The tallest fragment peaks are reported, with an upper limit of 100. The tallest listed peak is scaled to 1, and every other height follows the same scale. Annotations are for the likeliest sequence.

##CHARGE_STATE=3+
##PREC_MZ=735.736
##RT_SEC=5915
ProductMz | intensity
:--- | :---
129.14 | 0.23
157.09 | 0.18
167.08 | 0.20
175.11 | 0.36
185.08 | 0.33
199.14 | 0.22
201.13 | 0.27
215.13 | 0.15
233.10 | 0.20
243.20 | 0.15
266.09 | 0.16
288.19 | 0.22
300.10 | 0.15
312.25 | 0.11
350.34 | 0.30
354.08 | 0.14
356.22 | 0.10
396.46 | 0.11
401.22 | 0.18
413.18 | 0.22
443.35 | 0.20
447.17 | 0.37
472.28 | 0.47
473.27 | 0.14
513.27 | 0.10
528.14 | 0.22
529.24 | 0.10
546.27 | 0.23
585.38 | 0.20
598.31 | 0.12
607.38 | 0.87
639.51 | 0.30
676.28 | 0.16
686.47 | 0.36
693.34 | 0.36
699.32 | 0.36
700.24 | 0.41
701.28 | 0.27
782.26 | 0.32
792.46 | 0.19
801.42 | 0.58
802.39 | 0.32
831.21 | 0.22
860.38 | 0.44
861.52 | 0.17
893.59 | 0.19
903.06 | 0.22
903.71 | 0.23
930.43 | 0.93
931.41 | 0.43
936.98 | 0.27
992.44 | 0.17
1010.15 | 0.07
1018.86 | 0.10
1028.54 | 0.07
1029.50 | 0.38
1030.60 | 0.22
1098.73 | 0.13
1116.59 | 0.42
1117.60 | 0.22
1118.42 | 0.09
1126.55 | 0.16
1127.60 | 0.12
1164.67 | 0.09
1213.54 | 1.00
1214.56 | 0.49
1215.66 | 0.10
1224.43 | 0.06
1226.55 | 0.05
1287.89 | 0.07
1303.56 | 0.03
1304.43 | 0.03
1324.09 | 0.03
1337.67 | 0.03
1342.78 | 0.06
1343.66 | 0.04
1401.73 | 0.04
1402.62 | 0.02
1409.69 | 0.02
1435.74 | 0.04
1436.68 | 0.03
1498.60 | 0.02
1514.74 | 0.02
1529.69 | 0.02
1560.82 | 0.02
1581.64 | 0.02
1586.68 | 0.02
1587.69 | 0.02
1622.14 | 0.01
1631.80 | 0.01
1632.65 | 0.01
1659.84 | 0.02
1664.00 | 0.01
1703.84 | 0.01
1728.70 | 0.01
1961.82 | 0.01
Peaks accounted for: 157.09 [y1-H2O]; 175.11 [y1]; 201.13 [y3(2+)]; 288.19 [y2]; 401.22 [y3]; 447.17 [b3]; 472.28 [y4]; 473.27 [y4 isotope]; 546.27 [b4]; 585.38 [y5]; 598.31 [y11-H2O(2+)]; 607.38 [y11(2+)]; 676.28 [b5-NH3]; 686.47 [y6]; 693.34 [b5]; 792.46 [b6]; 801.42 [y7]; 802.39 [y7 isotope]; 903.06 [b16(2+)]; 930.43 [y8]; 931.41 [y8 isotope]; 992.44 [b8]; 1029.50 [y9 or y18(2+)]; 1116.59 [y10]; 1117.60 [y10 isotope]; 1213.54 [y11]; 1214.56 [y11 isotope]; 1342.78 [y12]; 1343.66 [y12 isotope]; 1659.84 [y15]
Plausible peptides:
* FQK(+43.01)VFVAEPSVEDTIAILR (tentative, 55%)
* (+43.01)-FQKVFVAEPSVEDTIAILR (doubtful, 35%)

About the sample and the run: The proteins underwent trypsin digestion. Peptides were fragmented with HCD and the spectra were recorded on Orbitrap Fusion. Fragments were measured at unit resolution, so match them within 0.5 m/z.